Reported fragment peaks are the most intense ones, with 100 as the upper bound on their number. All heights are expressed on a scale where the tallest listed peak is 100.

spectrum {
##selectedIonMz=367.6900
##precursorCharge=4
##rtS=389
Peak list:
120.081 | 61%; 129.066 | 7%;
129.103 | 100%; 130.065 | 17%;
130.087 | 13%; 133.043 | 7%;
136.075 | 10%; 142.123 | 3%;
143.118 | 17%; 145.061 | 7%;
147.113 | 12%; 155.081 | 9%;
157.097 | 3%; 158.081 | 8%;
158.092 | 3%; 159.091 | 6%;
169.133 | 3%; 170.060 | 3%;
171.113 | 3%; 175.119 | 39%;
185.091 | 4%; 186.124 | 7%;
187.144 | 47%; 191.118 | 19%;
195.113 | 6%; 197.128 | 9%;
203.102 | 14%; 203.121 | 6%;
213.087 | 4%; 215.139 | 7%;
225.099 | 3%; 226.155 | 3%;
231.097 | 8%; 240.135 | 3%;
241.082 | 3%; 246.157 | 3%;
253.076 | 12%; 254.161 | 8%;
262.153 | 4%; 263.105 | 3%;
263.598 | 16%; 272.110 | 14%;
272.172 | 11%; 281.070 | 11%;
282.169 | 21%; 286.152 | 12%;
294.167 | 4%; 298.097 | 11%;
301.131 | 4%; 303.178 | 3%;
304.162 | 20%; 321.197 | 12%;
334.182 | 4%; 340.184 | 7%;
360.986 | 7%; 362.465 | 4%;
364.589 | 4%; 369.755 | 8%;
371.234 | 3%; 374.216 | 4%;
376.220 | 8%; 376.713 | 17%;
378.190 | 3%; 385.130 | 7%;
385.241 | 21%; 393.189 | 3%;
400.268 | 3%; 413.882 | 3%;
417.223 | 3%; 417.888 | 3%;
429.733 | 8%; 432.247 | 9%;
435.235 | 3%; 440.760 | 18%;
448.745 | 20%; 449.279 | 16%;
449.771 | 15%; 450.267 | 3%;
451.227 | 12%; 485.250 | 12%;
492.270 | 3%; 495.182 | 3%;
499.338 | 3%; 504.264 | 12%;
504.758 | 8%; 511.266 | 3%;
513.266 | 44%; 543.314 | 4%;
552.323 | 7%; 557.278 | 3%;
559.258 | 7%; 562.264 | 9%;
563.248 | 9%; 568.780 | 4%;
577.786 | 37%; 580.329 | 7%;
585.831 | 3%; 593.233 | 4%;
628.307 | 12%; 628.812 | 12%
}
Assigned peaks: 129.103 [y1-18], 130.087 [y1-17], 133.043 [a1], 147.113 [y1], 159.091 [immonium W], 298.097 [b2], 385.130 [b3], 385.241 [y6(2+)], 440.760 [y7-17(2+)], 449.279 [y7(2+)], 499.338 [y4], 585.831 [y9(2+)]
First choice: C[+57.0215]HSWQNRPVRK
How sure: 0.90
Modified residues: carbamidomethylation on C1 | Calculated mass: 1466.7313 Da | Precursor mass error: -0.3 ppm | Intensity explained: 20% | Bond coverage: 6 of 10 | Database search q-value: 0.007 | Residues whose order the peaks leave open: C1-H2, N6-R7, P8-R10

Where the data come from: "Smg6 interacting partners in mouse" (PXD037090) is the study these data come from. Species sampled: Mus musculus. The sample: material: testis lysate; treatment: immunoprecipitation with anti-SMG7. The digest was prepared with trypsin. Instrument: LTQ Orbitrap Elite, HCD.